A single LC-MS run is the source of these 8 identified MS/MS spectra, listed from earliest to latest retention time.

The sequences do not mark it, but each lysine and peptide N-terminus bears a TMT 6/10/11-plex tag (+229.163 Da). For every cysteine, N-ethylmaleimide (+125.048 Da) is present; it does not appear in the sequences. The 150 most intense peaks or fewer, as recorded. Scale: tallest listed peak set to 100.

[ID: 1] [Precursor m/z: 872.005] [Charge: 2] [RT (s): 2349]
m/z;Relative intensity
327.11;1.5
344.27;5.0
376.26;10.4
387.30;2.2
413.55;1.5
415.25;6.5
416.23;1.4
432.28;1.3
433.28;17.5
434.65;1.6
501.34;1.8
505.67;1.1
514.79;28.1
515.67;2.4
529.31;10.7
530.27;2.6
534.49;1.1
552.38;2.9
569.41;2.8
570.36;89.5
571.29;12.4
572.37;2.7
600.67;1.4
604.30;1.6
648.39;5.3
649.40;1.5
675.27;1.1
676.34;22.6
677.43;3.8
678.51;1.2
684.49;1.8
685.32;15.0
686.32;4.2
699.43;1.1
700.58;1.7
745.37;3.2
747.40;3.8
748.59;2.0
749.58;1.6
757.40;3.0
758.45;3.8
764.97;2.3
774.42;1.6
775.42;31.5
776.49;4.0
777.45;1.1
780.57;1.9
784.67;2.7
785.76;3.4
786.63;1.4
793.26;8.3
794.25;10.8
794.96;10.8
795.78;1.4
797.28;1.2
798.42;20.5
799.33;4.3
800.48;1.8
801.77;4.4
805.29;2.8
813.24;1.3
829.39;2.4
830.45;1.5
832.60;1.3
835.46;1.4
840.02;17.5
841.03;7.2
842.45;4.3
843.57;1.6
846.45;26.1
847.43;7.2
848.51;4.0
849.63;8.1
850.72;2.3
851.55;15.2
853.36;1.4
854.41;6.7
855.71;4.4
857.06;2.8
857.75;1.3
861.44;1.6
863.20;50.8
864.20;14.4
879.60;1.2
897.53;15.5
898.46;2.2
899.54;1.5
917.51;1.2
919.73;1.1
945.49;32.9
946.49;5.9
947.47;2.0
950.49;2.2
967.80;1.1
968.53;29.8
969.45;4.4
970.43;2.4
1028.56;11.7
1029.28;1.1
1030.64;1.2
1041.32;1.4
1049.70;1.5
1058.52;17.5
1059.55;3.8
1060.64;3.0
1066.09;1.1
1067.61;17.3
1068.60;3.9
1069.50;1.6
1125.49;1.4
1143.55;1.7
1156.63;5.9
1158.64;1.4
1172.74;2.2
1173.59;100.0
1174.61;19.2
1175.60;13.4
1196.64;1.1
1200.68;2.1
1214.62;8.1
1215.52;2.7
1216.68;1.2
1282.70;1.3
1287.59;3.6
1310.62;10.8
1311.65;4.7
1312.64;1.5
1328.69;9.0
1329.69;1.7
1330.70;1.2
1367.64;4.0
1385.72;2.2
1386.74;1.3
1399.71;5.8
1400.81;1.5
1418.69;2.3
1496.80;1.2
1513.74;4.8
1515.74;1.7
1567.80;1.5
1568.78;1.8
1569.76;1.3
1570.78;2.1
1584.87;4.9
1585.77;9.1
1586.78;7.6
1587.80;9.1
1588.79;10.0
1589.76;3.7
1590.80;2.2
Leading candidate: NANFVAVLDHGK
Match confidence: near certain
Chemical formula: C73[13C]8H129N19[15N]2O21
Cleavages seen: 11 of 11
Source protein: ATP-binding cassette sub-family B member 10, mitochondrial (Abcb10, Q9JI39)
Peak assignments:
  344.27 b1
  376.26 y1
  387.30 a2
  433.28 y2
  529.31 b3
  530.27 b3 isotope
  552.38 y3-H2O
  570.36 y3
  571.29 y3 isotope
  648.39 a4
  676.34 b4
  677.43 b4 isotope
  685.32 y4
  686.32 y4 isotope
  747.40 a5
  757.40 b5-H2O
  758.45 b5-NH3
  775.42 b5
  776.49 b5 isotope
  798.42 y5
  799.33 y5 isotope
  829.39 b6-NH3
  830.45 b6-NH3 isotope
  846.45 b6
  847.43 b6 isotope
  863.20 precursor-H2O 2+
  897.53 y6
  898.46 y6 isotope
  945.49 b7
  946.49 b7 isotope
  950.49 y7-H2O
  968.53 y7
  969.45 y7 isotope
  1058.52 b8
  1059.55 b8 isotope
  1067.61 y8
  1068.60 y8 isotope
  1156.63 b9-NH3
  1173.59 b9
  1174.61 b9 isotope
  1214.62 y9
  1215.52 y9 isotope
  1310.62 b10
  1328.69 y10
  1329.69 y10 isotope
  1367.64 b11
  1399.71 y11
  1400.81 y11 isotope

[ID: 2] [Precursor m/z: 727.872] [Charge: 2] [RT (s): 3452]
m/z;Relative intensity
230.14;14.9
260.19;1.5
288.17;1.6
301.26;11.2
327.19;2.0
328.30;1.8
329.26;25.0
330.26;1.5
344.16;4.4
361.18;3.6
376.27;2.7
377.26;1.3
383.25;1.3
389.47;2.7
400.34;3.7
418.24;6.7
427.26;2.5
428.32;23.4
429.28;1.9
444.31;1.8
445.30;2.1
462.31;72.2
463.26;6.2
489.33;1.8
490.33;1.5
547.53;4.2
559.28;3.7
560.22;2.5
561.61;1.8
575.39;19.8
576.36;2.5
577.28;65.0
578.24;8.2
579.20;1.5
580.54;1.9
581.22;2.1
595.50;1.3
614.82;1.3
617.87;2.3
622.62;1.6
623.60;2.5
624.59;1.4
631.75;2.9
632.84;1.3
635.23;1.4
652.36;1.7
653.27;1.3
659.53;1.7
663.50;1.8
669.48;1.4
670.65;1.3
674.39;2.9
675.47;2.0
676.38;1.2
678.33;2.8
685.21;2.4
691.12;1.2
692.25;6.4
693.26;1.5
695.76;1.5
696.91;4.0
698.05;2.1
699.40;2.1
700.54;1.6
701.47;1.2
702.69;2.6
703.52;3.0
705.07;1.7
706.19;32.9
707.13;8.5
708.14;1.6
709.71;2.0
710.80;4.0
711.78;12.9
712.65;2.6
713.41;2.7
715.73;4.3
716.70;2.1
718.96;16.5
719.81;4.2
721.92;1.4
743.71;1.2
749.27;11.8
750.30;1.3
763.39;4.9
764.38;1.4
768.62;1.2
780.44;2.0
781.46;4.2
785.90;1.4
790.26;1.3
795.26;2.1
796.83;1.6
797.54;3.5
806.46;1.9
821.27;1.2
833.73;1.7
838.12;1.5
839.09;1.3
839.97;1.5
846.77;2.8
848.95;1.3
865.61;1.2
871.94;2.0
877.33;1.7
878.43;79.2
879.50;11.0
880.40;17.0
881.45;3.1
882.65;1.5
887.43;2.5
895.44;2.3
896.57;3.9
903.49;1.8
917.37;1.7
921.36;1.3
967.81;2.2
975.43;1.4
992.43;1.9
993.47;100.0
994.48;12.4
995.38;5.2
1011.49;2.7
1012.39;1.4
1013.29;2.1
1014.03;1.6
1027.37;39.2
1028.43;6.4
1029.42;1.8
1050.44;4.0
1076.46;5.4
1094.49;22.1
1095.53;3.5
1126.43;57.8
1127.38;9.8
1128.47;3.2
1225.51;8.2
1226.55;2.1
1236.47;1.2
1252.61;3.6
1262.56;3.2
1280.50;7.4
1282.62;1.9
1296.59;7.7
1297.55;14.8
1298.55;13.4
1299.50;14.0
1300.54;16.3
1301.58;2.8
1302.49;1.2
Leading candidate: VVFMGDDTWR
Match confidence: near certain
Chemical formula: C63[13C]4H100N15[15N]O18S
Cleavages seen: 8 of 9
Source protein: GPI ethanolamine phosphate transferase 3, catalytic subunit (Pigo, Q9JJI6)
Peak assignments:
  301.26 a1
  329.26 b1
  344.16 y2-NH3
  361.18 y2
  400.34 a2
  428.32 b2
  429.28 b2 isotope
  445.30 y3-NH3
  462.31 y3
  463.26 y3 isotope
  559.28 y4-H2O
  575.39 b3
  576.36 b3 isotope
  577.28 y4
  578.24 y4 isotope
  678.33 a4
  692.25 y5
  693.26 y5 isotope
  718.96 precursor-H2O 2+
  749.27 y6
  750.30 y6 isotope
  763.39 b5
  764.38 b5 isotope
  878.43 b6
  879.50 b6 isotope
  880.40 y7
  881.45 y7 isotope
  993.47 b7
  994.48 b7 isotope
  1027.37 y8
  1028.43 y8 isotope
  1076.46 b8-H2O
  1094.49 b8
  1095.53 b8 isotope
  1126.43 y9
  1127.38 y9 isotope
  1252.61 a9
  1262.56 b9-H2O

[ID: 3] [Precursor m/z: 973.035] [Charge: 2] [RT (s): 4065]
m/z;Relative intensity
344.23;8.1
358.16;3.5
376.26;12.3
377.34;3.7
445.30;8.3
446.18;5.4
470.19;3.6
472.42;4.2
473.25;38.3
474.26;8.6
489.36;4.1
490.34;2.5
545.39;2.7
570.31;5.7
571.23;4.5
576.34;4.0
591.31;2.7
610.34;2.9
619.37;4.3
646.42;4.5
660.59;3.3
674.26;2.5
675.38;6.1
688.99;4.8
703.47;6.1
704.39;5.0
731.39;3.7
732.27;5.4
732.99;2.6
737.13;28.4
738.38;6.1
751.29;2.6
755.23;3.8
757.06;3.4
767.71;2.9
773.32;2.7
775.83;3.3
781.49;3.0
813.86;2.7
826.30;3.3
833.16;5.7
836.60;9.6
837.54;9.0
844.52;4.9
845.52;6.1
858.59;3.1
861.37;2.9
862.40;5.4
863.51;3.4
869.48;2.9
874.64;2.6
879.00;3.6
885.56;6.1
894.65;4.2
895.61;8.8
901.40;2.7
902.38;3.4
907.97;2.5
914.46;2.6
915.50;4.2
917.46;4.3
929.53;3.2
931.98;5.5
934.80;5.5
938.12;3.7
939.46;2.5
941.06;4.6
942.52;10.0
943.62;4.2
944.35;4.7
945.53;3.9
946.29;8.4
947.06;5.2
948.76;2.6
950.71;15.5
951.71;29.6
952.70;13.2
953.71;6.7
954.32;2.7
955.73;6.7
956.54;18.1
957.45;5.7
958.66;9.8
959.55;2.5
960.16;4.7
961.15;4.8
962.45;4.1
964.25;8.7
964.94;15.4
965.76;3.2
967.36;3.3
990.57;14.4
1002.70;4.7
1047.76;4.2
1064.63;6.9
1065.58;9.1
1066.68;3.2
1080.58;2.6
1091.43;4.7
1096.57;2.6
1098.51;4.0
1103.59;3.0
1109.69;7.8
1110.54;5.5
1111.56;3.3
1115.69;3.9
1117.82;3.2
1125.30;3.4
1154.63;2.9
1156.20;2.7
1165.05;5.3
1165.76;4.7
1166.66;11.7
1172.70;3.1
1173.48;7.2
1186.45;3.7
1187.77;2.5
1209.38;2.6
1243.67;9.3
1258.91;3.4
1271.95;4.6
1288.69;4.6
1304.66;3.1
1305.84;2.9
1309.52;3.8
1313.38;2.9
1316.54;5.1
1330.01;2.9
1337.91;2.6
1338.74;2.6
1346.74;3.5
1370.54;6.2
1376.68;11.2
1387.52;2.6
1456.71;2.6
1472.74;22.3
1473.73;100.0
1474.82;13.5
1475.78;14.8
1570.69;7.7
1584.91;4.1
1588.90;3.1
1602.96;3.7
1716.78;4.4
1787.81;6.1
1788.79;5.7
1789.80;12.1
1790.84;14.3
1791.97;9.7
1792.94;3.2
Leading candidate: NEPPLTCPYSLK
Match confidence: near certain
Chemical formula: C83[13C]8H143N17[15N]2O25S
Cleavages seen: 8 of 11
Source protein: Translocation protein SEC63 homolog (Sec63, Q8VHE0)
Peak assignments:
  344.23 b1
  376.26 y1
  377.34 y1 isotope
  445.30 a2
  473.25 b2
  474.26 b2 isotope
  489.36 y2
  570.31 b3
  576.34 y3
  737.13 y10 2+
  836.60 y5
  964.25 precursor-H2O 2+
  964.94 precursor-NH3 2+
  1064.63 y6
  1456.71 b10
  1472.74 y10

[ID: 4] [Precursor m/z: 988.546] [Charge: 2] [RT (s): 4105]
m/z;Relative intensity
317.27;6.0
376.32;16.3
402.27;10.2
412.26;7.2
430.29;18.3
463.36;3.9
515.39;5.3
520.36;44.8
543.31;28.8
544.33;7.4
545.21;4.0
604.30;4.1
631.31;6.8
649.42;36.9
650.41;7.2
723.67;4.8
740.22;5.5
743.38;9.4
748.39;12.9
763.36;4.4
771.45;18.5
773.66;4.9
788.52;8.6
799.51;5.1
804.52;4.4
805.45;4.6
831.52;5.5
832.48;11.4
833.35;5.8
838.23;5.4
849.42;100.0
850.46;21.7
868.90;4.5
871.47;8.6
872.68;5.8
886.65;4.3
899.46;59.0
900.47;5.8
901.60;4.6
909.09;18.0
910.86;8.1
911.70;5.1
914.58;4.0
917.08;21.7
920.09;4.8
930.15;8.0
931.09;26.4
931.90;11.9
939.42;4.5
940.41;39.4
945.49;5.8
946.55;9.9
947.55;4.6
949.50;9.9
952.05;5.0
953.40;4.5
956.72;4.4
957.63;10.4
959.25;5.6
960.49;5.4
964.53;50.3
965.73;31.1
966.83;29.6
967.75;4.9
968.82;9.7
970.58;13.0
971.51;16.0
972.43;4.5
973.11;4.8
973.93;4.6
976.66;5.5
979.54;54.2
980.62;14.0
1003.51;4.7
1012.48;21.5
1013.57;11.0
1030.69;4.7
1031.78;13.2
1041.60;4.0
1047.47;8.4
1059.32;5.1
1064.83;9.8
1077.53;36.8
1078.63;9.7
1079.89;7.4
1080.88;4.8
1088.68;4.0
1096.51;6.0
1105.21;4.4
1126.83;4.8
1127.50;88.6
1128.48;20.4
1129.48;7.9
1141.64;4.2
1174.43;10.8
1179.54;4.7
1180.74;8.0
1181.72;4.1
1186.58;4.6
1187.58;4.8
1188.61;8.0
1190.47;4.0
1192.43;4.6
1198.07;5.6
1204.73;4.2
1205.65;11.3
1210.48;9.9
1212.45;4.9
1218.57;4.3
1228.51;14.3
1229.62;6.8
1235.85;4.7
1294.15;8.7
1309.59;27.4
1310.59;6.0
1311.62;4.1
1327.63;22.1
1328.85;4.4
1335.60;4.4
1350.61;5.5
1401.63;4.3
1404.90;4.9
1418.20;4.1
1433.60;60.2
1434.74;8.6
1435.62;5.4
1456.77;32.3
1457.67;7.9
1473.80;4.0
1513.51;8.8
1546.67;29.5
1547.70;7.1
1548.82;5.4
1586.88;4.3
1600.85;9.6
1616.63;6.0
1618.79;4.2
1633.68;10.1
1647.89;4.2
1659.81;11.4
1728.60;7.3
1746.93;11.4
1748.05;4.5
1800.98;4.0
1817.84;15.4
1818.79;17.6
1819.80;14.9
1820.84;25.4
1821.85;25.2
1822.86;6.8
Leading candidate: SIICQIDTVEGSK
Match confidence: near certain
Chemical formula: C80[13C]8H148N18[15N]2O28S
Cleavages seen: 12 of 12
Source protein: Intermembrane lipid transfer protein VPS13A (Vps13a, Q5H8C4)
Peak assignments:
  317.27 b1
  376.32 y1
  402.27 a2
  412.26 b2-H2O
  430.29 b2
  463.36 y2
  515.39 a3
  520.36 y3
  543.31 b3
  544.33 b3 isotope
  631.31 y4-H2O
  649.42 y4
  650.41 y4 isotope
  743.38 a4
  748.39 y5
  771.45 b4
  849.42 y6
  850.46 y6 isotope
  871.47 a5
  899.46 b5
  900.47 b5 isotope
  964.53 y7
  965.73 y7 isotope
  979.54 precursor-H2O 2+
  1012.48 b6
  1013.57 b6 isotope
  1077.53 y8
  1078.63 y8 isotope
  1127.50 b7
  1128.48 b7 isotope
  1187.58 y9-H2O
  1188.61 y9-NH3
  1205.65 y9
  1210.48 b8-H2O
  1228.51 b8
  1229.62 b8 isotope
  1309.59 b9-H2O
  1327.63 b9
  1433.60 y10
  1434.74 y10 isotope
  1456.77 b10
  1457.67 b10 isotope
  1546.67 y11
  1547.70 y11 isotope
  1600.85 b12
  1659.81 y12

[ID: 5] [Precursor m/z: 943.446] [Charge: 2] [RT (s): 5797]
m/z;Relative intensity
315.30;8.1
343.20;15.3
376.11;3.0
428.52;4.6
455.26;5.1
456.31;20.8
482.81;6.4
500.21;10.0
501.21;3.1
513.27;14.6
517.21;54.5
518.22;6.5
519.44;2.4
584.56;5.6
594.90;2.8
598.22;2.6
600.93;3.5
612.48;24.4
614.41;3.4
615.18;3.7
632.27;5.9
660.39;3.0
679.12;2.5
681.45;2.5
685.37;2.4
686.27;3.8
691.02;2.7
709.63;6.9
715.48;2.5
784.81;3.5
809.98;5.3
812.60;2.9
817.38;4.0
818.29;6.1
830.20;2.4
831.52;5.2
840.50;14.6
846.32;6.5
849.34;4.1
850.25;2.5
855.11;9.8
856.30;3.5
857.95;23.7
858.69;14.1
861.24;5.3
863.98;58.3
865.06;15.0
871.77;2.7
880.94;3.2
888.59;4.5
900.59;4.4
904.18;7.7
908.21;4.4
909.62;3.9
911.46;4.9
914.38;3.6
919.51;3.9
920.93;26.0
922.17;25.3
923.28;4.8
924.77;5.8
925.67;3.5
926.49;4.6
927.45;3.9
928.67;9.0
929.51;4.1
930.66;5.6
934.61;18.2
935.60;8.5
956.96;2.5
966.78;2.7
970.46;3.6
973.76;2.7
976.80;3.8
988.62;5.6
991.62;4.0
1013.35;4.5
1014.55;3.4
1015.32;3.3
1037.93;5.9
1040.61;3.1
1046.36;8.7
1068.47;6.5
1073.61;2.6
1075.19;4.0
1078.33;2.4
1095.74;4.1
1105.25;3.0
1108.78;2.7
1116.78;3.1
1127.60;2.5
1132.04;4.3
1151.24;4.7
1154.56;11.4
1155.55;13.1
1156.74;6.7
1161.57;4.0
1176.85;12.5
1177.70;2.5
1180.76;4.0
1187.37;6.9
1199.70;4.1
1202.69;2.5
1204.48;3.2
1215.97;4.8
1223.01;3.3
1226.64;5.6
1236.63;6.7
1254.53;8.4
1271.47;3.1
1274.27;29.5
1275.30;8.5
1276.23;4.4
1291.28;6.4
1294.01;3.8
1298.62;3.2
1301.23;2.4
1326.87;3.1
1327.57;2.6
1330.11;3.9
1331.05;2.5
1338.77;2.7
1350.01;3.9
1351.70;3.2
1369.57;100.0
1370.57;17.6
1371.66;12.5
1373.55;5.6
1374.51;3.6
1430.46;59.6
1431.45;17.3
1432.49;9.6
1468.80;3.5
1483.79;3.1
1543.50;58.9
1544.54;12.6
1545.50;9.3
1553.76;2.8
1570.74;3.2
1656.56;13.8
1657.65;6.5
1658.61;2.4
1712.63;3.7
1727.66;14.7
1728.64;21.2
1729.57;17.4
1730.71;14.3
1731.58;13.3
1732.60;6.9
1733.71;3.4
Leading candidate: LLGVCCSVDNCR
Match confidence: near certain
Chemical formula: C76[13C]4H129N20[15N]O25S3
Cleavages seen: 10 of 11
Source protein: RNA-binding protein 47 (Rbm47, Q91WT8)
Peak assignments:
  315.30 a1
  343.20 b1
  456.31 b2
  500.21 y3-NH3
  501.21 y3-NH3 isotope
  513.27 b3
  517.21 y3
  518.22 y3 isotope
  612.48 b4
  615.18 y4-NH3
  632.27 y4
  818.29 y6
  840.50 b5
  934.61 precursor-H2O 2+
  1046.36 y7
  1068.47 b6
  1155.55 b7
  1156.74 b7 isotope
  1236.63 b8-H2O
  1254.53 b8
  1274.27 y8
  1275.30 y8 isotope
  1369.57 b9
  1370.57 b9 isotope
  1373.55 y9
  1374.51 y9 isotope
  1430.46 y10
  1431.45 y10 isotope
  1483.79 b10
  1543.50 y11
  1544.54 y11 isotope

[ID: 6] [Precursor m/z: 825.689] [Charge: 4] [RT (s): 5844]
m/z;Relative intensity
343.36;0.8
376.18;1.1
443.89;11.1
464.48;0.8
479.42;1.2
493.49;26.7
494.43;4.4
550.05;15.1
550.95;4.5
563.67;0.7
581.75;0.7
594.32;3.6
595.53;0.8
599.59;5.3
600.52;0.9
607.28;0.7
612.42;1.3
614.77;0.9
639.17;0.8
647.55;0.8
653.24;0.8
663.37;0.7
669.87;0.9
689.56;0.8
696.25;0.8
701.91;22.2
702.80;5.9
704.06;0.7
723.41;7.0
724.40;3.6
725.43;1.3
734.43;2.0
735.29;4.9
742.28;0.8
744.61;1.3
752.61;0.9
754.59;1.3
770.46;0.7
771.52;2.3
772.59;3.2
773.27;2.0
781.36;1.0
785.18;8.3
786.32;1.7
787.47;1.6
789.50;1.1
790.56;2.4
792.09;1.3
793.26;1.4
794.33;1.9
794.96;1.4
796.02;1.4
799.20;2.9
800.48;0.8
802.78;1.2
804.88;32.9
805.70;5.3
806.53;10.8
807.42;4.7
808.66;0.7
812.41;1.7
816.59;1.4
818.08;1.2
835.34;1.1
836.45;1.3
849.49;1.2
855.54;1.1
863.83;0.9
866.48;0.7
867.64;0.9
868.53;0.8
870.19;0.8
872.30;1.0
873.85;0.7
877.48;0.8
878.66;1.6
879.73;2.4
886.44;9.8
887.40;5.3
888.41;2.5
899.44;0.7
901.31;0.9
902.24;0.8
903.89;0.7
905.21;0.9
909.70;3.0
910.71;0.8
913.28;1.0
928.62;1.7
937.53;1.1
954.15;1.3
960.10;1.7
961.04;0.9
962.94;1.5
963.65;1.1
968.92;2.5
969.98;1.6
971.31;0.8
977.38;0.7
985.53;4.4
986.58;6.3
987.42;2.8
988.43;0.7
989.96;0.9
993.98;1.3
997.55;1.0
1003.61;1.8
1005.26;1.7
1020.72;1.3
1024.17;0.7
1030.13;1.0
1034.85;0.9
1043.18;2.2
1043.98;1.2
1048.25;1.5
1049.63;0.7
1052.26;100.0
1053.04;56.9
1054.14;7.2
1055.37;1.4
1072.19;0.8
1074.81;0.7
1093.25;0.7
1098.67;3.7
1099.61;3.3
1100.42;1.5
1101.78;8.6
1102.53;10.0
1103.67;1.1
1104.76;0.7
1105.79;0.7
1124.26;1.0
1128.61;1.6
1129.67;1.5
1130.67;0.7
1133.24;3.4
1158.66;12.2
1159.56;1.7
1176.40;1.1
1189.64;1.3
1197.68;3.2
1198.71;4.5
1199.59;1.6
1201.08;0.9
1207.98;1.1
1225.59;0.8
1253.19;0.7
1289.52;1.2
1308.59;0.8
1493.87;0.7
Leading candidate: LPPGEYVLVPSTFEPHKDGDFCIR
Match confidence: near certain
Chemical formula: C147[13C]8H233N33[15N]2O42S
Cleavages seen: 9 of 23
Peak assignments:
  443.89 b6 2+
  493.49 b7 2+
  550.05 b8 2+
  594.32 b4
  701.91 y15 3+
  723.41 b5
  724.40 b5 isotope
  771.52 y10 2+
  772.59 y17 3+
  806.53 b13-H2O 2+
  886.44 b6
  887.40 b6 isotope
  909.70 y12 2+
  985.53 b7
  986.58 y23 3+
  1052.26 y15 2+
  1098.67 b8
  1101.78 y16 2+
  1197.68 b9
  1198.71 y18-H2O 2+

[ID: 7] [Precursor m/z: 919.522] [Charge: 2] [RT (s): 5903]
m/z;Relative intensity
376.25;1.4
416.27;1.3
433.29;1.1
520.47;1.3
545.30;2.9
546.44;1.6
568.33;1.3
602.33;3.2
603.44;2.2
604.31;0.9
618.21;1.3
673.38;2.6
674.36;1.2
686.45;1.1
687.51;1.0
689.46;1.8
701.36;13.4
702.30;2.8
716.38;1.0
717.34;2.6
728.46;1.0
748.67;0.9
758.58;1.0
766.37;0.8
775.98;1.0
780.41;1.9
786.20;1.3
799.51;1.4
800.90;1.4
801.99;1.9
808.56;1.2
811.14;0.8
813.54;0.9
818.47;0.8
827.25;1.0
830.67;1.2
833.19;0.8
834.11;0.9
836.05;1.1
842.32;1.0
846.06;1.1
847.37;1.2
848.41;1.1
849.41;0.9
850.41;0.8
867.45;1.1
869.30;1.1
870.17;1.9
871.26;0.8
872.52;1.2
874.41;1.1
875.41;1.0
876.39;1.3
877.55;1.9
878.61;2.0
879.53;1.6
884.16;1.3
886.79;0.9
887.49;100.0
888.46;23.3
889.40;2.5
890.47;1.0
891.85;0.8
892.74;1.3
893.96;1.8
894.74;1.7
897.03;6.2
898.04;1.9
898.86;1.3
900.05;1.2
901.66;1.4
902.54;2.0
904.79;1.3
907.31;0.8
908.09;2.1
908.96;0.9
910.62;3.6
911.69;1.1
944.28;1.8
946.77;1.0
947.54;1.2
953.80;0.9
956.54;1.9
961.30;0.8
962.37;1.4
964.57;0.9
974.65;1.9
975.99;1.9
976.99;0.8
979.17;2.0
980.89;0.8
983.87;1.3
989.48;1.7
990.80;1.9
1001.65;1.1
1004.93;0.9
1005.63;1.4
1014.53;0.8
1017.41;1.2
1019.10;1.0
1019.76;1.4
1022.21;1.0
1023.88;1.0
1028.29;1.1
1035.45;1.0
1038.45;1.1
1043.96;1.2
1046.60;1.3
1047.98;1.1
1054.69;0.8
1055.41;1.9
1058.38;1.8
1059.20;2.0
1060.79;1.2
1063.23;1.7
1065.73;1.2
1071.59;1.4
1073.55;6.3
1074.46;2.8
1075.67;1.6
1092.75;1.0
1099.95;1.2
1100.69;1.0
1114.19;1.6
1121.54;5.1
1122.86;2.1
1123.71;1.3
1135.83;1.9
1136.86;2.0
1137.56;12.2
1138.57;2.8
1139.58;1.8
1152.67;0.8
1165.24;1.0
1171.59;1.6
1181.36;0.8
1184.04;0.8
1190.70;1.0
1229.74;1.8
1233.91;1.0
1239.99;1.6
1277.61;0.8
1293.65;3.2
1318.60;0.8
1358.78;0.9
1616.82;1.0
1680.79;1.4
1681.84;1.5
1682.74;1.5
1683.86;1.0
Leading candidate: WEGVPFILM(ox)SGK
Match confidence: very likely
Chemical formula: C81[13C]8H138N16[15N]2O21S
Cleavages seen: 3 of 11
Source protein: GDH/6PGL endoplasmic bifunctional protein (H6pd, Q8CFX1)
Peak assignments:
  545.30 b2
  602.33 b3
  673.38 a4
  701.36 b4
  702.30 b4 isotope
  910.62 precursor-H2O 2+
  1137.56 y8
  1138.57 y8 isotope
  1293.65 y10

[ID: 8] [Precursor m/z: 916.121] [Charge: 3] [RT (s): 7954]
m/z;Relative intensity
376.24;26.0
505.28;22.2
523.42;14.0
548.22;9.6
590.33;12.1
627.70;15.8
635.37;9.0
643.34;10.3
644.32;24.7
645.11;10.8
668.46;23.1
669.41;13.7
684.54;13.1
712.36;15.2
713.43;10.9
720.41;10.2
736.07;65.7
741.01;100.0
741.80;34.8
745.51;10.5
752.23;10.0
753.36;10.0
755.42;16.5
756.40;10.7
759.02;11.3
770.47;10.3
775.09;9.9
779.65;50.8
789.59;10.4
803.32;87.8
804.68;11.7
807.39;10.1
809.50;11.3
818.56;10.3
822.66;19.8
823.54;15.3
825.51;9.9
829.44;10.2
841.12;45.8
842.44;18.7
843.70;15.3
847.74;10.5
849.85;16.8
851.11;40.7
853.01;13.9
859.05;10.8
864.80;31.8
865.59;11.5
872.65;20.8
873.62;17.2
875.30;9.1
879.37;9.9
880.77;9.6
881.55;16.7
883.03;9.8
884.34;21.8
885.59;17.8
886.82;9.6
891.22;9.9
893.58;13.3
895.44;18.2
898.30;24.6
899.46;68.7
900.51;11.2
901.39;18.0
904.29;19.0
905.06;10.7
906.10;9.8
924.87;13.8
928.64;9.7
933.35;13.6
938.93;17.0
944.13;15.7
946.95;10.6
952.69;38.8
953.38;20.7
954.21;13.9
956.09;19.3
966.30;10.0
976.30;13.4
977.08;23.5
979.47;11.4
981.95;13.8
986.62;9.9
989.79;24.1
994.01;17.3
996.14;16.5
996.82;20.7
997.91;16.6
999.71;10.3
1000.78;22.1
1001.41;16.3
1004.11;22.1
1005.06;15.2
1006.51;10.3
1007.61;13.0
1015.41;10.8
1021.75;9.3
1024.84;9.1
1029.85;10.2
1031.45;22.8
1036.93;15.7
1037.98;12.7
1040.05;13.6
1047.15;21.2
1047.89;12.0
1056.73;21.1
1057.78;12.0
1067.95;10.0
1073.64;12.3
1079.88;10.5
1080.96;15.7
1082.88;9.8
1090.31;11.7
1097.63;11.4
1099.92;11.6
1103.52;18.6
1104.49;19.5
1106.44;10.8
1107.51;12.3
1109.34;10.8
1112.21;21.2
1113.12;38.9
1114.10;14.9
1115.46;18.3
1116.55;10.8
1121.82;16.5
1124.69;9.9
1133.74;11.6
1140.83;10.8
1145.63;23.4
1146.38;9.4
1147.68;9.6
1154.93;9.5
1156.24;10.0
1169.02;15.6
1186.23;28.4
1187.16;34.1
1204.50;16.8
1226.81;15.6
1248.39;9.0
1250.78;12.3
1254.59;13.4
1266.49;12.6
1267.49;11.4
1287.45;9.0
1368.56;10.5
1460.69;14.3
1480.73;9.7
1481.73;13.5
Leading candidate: SLPMGCYFNIYGFGSSYEK
Match confidence: very likely
Chemical formula: C122[13C]8H186N24[15N]2O35S2
Cleavages seen: 11 of 18
Source protein: von Willebrand factor A domain-containing protein 5A (Vwa5a, Q99KC8)
Peak assignments:
  376.24 y1
  505.28 y2
  668.46 y3
  684.54 b9 2+
  741.01 b10 2+
  755.42 y4
  822.66 b11 2+
  842.44 y5
  851.11 b12 2+
  899.46 y6
  900.51 y6 isotope
  952.69 b14 2+
  1040.05 b16 2+
  1103.52 y8
  1106.44 b7
  1186.23 b18 2+
  1266.49 y9
  1267.49 y9 isotope
  1480.73 b10

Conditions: Sample source (organism): Mus musculus. The peptides come from proteins digested with trypsin. MS/MS on LTQ Orbitrap Velos, fragmentation by CID. Expect fragment mass errors of up to 0.5 m/z.